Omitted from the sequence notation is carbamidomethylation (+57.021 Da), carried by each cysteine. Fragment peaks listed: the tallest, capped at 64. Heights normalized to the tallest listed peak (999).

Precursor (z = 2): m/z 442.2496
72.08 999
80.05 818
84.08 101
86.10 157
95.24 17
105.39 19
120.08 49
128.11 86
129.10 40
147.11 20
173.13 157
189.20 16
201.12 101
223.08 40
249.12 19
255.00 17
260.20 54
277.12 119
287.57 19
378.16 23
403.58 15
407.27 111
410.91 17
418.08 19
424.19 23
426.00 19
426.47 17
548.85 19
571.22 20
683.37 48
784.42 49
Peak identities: 72.08: V immonium, 84.08: K-NH3 immonium, 86.10: L/I immonium, 120.08: F immonium, 129.10: y1-H2O, 147.11: y1, 173.13: a2, 201.12: b2, 249.12: TF internal, 260.20: y2, 277.12: FE internal, 378.16: TFE internal, 407.27: y3, 424.19: FEF internal, 683.37: y5, 784.42: y6
Best hit: VTFEFLK
Match probability: 99%
Alternatives: n/a
Elemental formula: C44H66N8O11
Explained intensity: 64%
Bonds covered: 5 of 6
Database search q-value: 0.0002
Neutral mass: 882.485 Da
Order taken from the database: F3-E4

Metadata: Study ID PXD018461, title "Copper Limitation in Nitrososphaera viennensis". Sample species: Nitrososphaera viennensis EN76. Experimental condition: strain: EN76; material: cells; treatment: copper limitation (TETA chelator); time: 13 days; extract: TRIzol protein extract. Proteolysis was carried out with trypsin. Acquisition instrument: Q Exactive Plus. Where isotope peaks gave a fragment's charge, it was converted to its singly charged m/z.